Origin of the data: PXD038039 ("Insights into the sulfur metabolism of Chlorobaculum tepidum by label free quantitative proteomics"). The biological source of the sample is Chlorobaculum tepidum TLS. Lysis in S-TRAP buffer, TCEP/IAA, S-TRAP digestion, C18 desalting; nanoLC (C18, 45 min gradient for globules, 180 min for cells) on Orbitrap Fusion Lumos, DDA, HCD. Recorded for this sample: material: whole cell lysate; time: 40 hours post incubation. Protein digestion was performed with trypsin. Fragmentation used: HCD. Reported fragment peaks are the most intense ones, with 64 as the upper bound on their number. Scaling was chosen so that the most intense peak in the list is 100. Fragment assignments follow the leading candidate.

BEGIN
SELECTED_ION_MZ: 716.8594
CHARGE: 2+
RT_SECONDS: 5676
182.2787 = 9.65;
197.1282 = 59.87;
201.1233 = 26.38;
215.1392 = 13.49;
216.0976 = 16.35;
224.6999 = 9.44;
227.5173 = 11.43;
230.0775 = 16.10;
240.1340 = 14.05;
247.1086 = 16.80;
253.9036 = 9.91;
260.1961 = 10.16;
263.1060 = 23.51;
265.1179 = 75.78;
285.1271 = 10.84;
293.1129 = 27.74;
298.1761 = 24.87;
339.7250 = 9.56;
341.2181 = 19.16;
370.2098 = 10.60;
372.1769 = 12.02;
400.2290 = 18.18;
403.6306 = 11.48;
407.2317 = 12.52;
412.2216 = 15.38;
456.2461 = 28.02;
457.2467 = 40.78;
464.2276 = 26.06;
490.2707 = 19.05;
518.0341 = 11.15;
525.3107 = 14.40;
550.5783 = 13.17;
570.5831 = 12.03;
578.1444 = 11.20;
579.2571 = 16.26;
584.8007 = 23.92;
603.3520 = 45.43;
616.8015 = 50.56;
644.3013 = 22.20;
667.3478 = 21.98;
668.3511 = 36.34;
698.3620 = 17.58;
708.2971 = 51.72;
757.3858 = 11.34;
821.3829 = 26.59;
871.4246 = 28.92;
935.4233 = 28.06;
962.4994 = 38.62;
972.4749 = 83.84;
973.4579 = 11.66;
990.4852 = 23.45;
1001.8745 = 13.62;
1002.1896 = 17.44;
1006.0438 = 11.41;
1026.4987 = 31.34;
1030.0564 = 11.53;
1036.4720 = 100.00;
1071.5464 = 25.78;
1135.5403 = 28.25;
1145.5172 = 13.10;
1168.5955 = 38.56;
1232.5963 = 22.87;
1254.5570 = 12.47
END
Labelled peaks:
464.2276	y4
579.2571	y5
708.2971	y6
821.3829	y7
935.4233	y8
1036.4720	y9
1135.5403	y10
1232.5963	y11
616.8015	y11(2+)
201.1233	b2
298.1761	b3
400.2290	y4-CH4SO
644.3013	y6-CH4SO
757.3858	y7-CH4SO
871.4246	y8-CH4SO
972.4749	y9-CH4SO
1071.5464	y10-CH4SO
1168.5955	y11-CH4SO
584.8007	y11-CH4SO(2+)
412.2216	internal PVTN
Best hit: SIPVTNIEDAAM(ox)R - 99%
Monoisotopic mass: 1431.7028 Da | Precursor mass error: +1.0 ppm | Bond coverage: 8 of 12 | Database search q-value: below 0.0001 | Source protein: histidine kinase (CT0658, Q8KEM9) | Position in protein: 98-110 | Organism: Chlorobaculum tepidum | Measured neutral mass: 1431.704 Da | Stretches of unproven order: S1-I2, A10-R13